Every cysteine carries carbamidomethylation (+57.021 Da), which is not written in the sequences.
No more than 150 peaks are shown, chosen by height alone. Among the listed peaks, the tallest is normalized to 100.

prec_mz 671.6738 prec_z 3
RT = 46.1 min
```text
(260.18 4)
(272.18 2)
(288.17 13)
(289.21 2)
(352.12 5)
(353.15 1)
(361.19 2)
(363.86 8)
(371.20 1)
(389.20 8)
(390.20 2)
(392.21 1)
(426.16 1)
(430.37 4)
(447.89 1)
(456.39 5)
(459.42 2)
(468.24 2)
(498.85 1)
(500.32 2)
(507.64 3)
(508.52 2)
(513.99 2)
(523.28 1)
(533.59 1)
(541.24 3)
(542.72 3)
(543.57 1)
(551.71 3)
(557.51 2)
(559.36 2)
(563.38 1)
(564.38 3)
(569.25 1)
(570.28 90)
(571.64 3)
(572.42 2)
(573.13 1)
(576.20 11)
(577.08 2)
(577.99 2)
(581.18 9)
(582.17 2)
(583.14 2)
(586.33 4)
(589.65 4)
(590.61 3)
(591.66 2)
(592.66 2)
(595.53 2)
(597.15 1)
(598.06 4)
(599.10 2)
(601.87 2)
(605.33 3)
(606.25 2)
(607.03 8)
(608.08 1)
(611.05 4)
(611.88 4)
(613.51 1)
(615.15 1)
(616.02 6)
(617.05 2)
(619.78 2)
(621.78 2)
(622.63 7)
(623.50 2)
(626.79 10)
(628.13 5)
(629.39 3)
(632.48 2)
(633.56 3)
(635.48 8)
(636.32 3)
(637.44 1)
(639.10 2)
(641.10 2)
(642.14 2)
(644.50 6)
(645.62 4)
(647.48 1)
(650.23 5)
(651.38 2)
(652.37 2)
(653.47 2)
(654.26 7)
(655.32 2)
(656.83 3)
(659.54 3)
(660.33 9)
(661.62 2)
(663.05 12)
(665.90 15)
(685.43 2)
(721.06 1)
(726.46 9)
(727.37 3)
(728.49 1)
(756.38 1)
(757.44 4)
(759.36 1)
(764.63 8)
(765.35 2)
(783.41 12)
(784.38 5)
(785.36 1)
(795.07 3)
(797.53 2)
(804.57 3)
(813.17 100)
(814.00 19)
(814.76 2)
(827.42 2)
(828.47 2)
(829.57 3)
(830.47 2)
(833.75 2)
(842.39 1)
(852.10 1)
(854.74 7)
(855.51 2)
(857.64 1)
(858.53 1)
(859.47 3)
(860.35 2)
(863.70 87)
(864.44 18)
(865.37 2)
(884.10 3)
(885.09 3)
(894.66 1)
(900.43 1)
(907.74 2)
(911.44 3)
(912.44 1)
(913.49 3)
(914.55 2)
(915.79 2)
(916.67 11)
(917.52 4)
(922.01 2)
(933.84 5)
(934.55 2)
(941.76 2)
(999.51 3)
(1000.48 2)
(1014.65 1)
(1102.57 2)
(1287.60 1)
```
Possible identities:
- TWTPSSGKSAVQGPPERDL | 98%
Molecular formula: C87H137N25O30
Calculated mass: 2011.9963 Da
Bond coverage: 8 of 18
Measured neutral mass: 2012.000 Da
Order taken from the database: T1-W2, P4-S6, G7-V11, P15-R17, D18-L19
Peaks accounted for: 260.18 a2, 288.17 b2, 389.20 b3, 390.20 b3+i, 576.20 y17³⁺ or y11-H2O²⁺, 629.39 y5, 635.48 b13-H2O²⁺, 644.50 b13²⁺, 660.33 b6, 665.90 parent-H2O³⁺, 726.46 y6, 727.37 y6+i, 783.41 y7, 784.38 y7+i, 813.17 y16²⁺, 863.70 y17²⁺, 884.10 b17²⁺, 911.44 y8, 912.44 y8+i

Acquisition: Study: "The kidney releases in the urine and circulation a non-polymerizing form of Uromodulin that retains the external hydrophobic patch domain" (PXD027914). Sample from Homo sapiens. Sample details: method: Orbitrap Fusion Lumos, chymotrypsin digest, CID. Cleavage enzyme: chymotrypsin. The fragmentation method was CID. MS2 resolution: low (0.5 m/z tolerance).